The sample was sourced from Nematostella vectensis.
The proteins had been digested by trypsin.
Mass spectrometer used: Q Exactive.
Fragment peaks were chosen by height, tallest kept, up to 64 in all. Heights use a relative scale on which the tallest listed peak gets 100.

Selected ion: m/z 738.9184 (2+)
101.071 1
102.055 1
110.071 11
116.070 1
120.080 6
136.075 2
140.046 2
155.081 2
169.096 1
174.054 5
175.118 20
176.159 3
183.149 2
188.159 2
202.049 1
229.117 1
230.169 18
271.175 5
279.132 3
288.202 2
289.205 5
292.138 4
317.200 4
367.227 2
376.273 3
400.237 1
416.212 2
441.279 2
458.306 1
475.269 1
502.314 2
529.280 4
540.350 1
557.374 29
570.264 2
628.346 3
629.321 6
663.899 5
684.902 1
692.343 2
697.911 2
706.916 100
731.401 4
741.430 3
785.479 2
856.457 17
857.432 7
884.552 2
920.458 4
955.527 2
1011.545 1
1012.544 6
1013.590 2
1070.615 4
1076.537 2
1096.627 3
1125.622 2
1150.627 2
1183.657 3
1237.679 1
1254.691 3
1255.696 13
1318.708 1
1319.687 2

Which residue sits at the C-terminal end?
The residue is arginine (R).

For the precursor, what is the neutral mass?
1475.822 Da; that is (m/z − 1.00728) times 2.

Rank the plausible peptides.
{"[TMT6plex]-SM[Oxidation]EVIDVGLLR": 0.99}

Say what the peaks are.
175.12 -> y1; 288.20 -> y2; 458.31 -> y4; 557.37 -> y5; 785.48 -> y7; 884.55 -> y8; 1013.59 -> y9; 317.20 -> b1; 692.34 -> b4; 920.46 -> b6; 1076.54 -> b8; 271.18 -> y2-NH3; 441.28 -> y4-NH3; 540.35 -> y5-NH3; 1096.63 -> y10-CH4SO; 400.24 -> b2-CH4SO; 529.28 -> b3-CH4SO; 628.35 -> b4-CH4SO; 741.43 -> b5-CH4SO; 856.46 -> b6-CH4SO; 955.53 -> b7-CH4SO; 1012.54 -> b8-CH4SO; 1125.62 -> b9-CH4SO; 289.21 -> a1; 706.92 -> p-CH4SO^2; 102.06 -> imm(E); 230.17 -> cleaved tag

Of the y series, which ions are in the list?
y1, y2, y4, y5, y7, y8 and y9.